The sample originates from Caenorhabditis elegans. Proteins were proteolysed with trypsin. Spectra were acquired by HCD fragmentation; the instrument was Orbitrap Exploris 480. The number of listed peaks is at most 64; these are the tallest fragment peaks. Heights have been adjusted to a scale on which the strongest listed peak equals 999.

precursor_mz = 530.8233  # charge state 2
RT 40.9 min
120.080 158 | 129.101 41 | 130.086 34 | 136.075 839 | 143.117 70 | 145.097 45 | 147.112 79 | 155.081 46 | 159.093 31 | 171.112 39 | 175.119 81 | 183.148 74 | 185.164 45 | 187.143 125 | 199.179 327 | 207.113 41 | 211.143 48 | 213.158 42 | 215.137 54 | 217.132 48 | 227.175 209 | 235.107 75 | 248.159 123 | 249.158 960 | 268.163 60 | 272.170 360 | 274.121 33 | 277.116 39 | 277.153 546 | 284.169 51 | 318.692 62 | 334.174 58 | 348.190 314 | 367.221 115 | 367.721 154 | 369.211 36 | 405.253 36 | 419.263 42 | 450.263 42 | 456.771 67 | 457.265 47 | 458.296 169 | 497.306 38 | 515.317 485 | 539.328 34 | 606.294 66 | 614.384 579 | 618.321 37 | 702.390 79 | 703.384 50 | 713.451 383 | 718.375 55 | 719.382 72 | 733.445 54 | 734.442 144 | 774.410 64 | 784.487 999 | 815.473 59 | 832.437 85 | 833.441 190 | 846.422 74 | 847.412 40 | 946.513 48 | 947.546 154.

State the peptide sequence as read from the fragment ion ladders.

For precursor m/z 530.8233 and charge 2+: neutral mass 1059.632 Da.

Starting from water plus a proton (19.018), the y series reads from the C-terminus:
y1 147.112: +128.094 = K
y2 248.159: +101.047 = T
y4 458.296: +210.137 = tentatively L/I + P, order unknown
y5 515.317: +57.021 = G
y6 614.384: +99.067 = V
y7 713.451: +99.067 = V
y8 784.487: +71.036 = A
y9 947.546: +163.059 = Y
Gap from the last y ion to MH+: 113.09 = L/I

b ladder from the N-terminus, baseline proton = 1.007:
b2 277.153: +276.146 = tentatively L/I + Y, order unknown
b3 348.190: +71.037 = A

From these steps alone: LYAVVG{210.137}TK. L is written for L/I.

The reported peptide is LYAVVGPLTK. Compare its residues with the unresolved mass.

PL accounts for the 210.137 gap (calc. 210.137).
The peptide's calculated mass is 1059.633 Da.

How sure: firm
Peak labels: 147.112 -> y1 | 248.159 -> y2 | 458.296 -> y4 | 515.317 -> y5 | 614.384 -> y6 | 713.451 -> y7 | 784.487 -> y8 | 947.546 -> y9 | 277.153 -> b2 | 348.190 -> b3 | 129.101 -> y1-H2O | 130.086 -> y1-NH3 | 497.306 -> y5-H2O | 249.158 -> a2 | 143.117 -> int(AV-CO) | 155.081 -> int(GP) | 171.112 -> int(AV) | 183.148 -> int(PL-CO) | 187.143 -> int(LT-CO) | 207.113 -> int(YA-CO) | 211.143 -> int(PL) | 215.137 -> int(LT) | 235.107 -> int(YA) | 268.163 -> int(GPL) | 334.174 -> int(YAV) | 369.211 -> int(GPLT) | 136.075 -> immonium Y